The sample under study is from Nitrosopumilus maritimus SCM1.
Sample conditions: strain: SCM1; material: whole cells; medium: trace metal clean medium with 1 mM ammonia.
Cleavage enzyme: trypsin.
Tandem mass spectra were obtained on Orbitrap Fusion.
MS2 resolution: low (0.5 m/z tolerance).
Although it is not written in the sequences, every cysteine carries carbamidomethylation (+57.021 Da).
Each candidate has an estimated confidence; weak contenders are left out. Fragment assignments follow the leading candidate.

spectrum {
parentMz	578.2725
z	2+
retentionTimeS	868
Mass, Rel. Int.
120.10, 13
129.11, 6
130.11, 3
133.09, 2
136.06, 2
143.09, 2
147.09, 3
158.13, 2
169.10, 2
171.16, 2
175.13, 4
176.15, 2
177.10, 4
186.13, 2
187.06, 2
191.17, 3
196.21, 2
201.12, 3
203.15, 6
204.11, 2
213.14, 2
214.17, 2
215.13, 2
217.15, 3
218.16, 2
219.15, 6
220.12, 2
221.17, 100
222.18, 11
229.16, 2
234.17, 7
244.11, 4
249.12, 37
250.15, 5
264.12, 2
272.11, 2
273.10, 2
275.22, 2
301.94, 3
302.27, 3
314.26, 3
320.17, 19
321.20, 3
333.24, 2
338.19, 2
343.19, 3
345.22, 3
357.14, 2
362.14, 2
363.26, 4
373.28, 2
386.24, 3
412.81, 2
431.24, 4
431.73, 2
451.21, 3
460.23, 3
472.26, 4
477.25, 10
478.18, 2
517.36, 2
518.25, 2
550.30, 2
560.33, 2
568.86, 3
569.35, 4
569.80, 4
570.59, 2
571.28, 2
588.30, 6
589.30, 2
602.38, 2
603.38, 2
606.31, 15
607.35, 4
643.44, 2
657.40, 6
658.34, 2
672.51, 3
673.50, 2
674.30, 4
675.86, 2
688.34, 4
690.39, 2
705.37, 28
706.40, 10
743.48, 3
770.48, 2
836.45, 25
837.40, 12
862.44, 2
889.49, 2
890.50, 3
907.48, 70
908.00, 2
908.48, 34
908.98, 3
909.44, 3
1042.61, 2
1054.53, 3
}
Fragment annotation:
147.09: y1 +K
234.17: y2 +S
363.26: y3 +E
477.25: y4 +N
606.31: y5 +E
705.37: y6 +V
836.45: y7 +M
907.48: y8 +A
1054.53: y9 +F
249.12: b2 +TF
320.17: b3 +A
451.21: b4 +M
550.30: b5 +V
129.11: y1-H2O
217.15: y2-NH3
345.22: y3-H2O
460.23: y4-NH3
588.30: y5-H2O
688.34: y6-NH3
889.49: y8-H2O
890.50: y8-NH3
302.27: b3-H2O
221.17: a2
120.10: immonium F
478.18: y4 isotope
607.35: y5 isotope
706.40: y6 isotope
837.40: y7 isotope
Matches:
- TFAMVENESK 99%
PTMs: none
Explained intensity: 64%
Protein: Large ribosomal subunit protein uL23 (rpl23, A9A5J2)
Taxon: Nitrosopumilus maritimus
Residues the ladder does not order: none